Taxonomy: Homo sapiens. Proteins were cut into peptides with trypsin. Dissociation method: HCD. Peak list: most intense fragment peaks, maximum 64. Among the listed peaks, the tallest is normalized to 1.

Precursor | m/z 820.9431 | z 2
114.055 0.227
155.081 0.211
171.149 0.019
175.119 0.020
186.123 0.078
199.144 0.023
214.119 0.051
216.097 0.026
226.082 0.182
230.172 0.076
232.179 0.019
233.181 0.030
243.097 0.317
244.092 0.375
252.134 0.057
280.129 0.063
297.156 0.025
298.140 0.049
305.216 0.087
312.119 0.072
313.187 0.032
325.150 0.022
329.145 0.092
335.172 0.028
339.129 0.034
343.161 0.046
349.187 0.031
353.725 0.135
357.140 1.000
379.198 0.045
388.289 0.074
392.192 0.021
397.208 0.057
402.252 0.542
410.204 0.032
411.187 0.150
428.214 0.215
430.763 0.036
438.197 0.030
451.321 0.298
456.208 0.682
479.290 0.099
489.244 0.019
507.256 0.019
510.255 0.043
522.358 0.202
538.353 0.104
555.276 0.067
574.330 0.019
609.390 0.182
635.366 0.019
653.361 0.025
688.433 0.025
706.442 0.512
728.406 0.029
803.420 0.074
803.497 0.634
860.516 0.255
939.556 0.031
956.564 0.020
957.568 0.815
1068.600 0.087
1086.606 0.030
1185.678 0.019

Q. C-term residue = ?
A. That is lysine (K).

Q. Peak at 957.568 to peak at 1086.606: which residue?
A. Gap: 129.038 | Match: glutamate (E) | Residue mass: 129.043

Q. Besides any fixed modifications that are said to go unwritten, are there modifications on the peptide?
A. Reportable modification: yes; acetylation on the N-terminus and a TMTpro tag on K13.

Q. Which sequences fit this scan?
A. [Acetyl]-AENVVEPGPPSAK[TMTpro]
Match confidence: 0.99
Other possibilities: none

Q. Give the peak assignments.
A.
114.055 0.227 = b(1)
155.081 0.211 = internal PG
171.149 0.019 = internal VV-CO
175.119 0.020 = ?
186.123 0.078 = internal NV-CO
199.144 0.023 = internal VV
214.119 0.051 = internal NV
216.097 0.026 = internal EN-CO
226.082 0.182 = internal EN-H2O
230.172 0.076 = ?
232.179 0.019 = ?
233.181 0.030 = ?
243.097 0.317 = b(2)
244.092 0.375 = internal EN
252.134 0.057 = internal PGP
280.129 0.063 = ?
297.156 0.025 = ?
298.140 0.049 = ?
305.216 0.087 = tag ion
312.119 0.072 = ?
313.187 0.032 = internal NVV
325.150 0.022 = internal ENV-H2O
329.145 0.092 = a(3)
335.172 0.028 = ?
339.129 0.034 = b(3)-H2O
343.161 0.046 = internal ENV
349.187 0.031 = internal PGPP
353.725 0.135 = ?
357.140 1.000 = b(3)
379.198 0.045 = ?
388.289 0.074 = ?
392.192 0.021 = ?
397.208 0.057 = ?
402.252 0.542 = ?
410.204 0.032 = ?
411.187 0.150 = ?
428.214 0.215 = a(4)
430.763 0.036 = y(6)++
438.197 0.030 = b(4)-H2O
451.321 0.298 = y(1)
456.208 0.682 = b(4)
479.290 0.099 = y(7)++
489.244 0.019 = ?
507.256 0.019 = internal PGPPSA
510.255 0.043 = ?
522.358 0.202 = y(2)
538.353 0.104 = ?
555.276 0.067 = b(5)
574.330 0.019 = ?
609.390 0.182 = y(3)
635.366 0.019 = ?
653.361 0.025 = ?
688.433 0.025 = y(4)-H2O
706.442 0.512 = y(4)
728.406 0.029 = ?
803.420 0.074 = ?
803.497 0.634 = y(5)
860.516 0.255 = y(6)
939.556 0.031 = y(7)-H2O
956.564 0.020 = ?
957.568 0.815 = y(7)
1068.600 0.087 = y(8)-H2O
1086.606 0.030 = y(8)
1185.678 0.019 = y(9)